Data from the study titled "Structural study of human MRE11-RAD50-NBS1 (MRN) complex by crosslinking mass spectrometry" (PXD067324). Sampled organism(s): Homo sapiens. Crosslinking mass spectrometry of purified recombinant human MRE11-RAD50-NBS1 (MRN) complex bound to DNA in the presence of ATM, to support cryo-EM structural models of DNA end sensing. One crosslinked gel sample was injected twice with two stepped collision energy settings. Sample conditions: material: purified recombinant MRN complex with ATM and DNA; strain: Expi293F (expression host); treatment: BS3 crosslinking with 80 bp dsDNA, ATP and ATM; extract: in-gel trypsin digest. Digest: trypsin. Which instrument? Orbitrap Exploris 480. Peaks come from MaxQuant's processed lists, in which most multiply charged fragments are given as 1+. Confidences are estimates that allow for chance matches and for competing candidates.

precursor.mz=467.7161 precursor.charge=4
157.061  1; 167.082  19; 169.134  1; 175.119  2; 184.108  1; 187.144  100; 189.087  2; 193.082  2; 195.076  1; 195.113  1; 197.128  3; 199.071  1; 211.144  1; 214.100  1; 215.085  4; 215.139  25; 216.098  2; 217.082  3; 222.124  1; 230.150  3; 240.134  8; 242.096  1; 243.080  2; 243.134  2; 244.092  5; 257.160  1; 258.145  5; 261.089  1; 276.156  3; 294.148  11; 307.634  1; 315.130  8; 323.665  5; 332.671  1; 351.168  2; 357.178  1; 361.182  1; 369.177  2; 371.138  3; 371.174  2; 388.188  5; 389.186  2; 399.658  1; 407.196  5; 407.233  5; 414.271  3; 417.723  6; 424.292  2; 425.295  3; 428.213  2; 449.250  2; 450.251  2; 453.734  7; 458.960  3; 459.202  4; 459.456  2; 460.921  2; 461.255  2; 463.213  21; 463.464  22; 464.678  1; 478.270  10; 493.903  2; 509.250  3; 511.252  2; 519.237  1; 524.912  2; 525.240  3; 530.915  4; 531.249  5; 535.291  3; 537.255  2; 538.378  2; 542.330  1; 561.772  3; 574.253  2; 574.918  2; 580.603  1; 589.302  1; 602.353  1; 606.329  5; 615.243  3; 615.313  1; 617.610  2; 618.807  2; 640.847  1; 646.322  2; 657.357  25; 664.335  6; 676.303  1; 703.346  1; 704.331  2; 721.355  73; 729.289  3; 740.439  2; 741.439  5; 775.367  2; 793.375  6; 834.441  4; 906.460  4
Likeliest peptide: QMEKDNSELEEKMEK (0.99)
Precursor error: +0.7 ppm
Protein's organism: Homo sapiens
Neutral mass: 1866.835 Da
Fragment ions:
242.096 b2-H2O
243.080 b2-NH3
258.145 y2-H2O
276.156 y2
307.634 b5-H2O²⁺
323.665 y5-H2O²⁺
332.671 y5²⁺
371.138 b3-H2O
388.188 y6-H2O²⁺
389.186 y3-H2O
407.196 y3
453.734 y7²⁺
463.213 parent-H2O⁴⁺
463.464 parent-NH3⁴⁺
493.903 y12³⁺
509.250 y8-H2O²⁺
535.291 y4
561.772 y9²⁺
580.603 y14³⁺
615.243 b5-NH3
646.322 y5-H2O
664.335 y5
676.303 y11²⁺
729.289 b6-NH3
775.367 y6-H2O
793.375 y6
906.460 y7